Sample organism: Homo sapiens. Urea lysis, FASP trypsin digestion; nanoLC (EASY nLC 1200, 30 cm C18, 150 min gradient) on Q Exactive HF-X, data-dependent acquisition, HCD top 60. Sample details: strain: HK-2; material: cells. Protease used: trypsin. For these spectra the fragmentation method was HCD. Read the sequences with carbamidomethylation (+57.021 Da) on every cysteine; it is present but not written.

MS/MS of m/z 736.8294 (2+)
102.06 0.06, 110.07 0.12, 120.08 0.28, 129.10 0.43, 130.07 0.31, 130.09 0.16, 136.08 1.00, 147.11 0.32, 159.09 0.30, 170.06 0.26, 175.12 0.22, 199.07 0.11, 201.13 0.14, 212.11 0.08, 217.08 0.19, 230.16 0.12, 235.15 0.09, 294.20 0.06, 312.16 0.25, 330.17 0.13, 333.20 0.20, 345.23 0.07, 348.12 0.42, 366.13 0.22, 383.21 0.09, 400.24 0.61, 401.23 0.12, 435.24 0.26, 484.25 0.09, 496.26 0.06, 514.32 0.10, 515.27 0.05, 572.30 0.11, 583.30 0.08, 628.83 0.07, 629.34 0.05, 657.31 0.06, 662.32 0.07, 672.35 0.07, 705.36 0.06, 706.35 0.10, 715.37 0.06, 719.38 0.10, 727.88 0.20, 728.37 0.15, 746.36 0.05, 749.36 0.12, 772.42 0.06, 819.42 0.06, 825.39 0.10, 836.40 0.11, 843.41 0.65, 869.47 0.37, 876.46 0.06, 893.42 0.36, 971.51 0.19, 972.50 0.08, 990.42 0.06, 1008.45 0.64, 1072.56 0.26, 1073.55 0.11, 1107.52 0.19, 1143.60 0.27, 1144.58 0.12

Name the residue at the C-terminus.
Arginine, i.e. R.

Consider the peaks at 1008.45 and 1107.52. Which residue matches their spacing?
The spacing of 99.07 matches valine (V), whose residue mass is 99.07.

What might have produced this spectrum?
DSYVDGSSFDPQR (prob. 99%)

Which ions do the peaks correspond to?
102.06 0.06 ?, 110.07 0.12 ?, 120.08 0.28 Imm-F, 129.10 0.43 ?, 130.07 0.31 ?, 130.09 0.16 ?, 136.08 1.00 Imm-Y, 147.11 0.32 ?, 159.09 0.30 ?, 170.06 0.26 ?, 175.12 0.22 y1, 199.07 0.11 ?, 201.13 0.14 ?, 212.11 0.08 ?, 217.08 0.19 ?, 230.16 0.12 ?, 235.15 0.09 ?, 294.20 0.06 ?, 312.16 0.25 ?, 330.17 0.13 ?, 333.20 0.20 ?, 345.23 0.07 ?, 348.12 0.42 b3-H2O, 366.13 0.22 b3, 383.21 0.09 y3-NH3, 400.24 0.61 y3, 401.23 0.12 ?, 435.24 0.26 ?, 484.25 0.09 ?, 496.26 0.06 ?, 514.32 0.10 ?, 515.27 0.05 ?, 572.30 0.11 ?, 583.30 0.08 ?, 628.83 0.07 ?, 629.34 0.05 ?, 657.31 0.06 ?, 662.32 0.07 ?, 672.35 0.07 ?, 705.36 0.06 ?, 706.35 0.10 ?, 715.37 0.06 ?, 719.38 0.10 ?, 727.88 0.20 ?, 728.37 0.15 ?, 746.36 0.05 ?, 749.36 0.12 y6, 772.42 0.06 ?, 819.42 0.06 ?, 825.39 0.10 ?, 836.40 0.11 y7, 843.41 0.65 ?, 869.47 0.37 ?, 876.46 0.06 ?, 893.42 0.36 y8, 971.51 0.19 ?, 972.50 0.08 ?, 990.42 0.06 ?, 1008.45 0.64 y9, 1072.56 0.26 ?, 1073.55 0.11 ?, 1107.52 0.19 y10, 1143.60 0.27 ?, 1144.58 0.12 ?

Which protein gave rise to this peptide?
Serine/arginine repetitive matrix protein 2 (SRRM2, Q9UQ35), residues 143 to 155.

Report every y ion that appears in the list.
y1, y3, y6, y7, y8, y9 and y10.

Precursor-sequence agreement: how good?
theoretical_mz=736.8181; error=+15.4 ppm.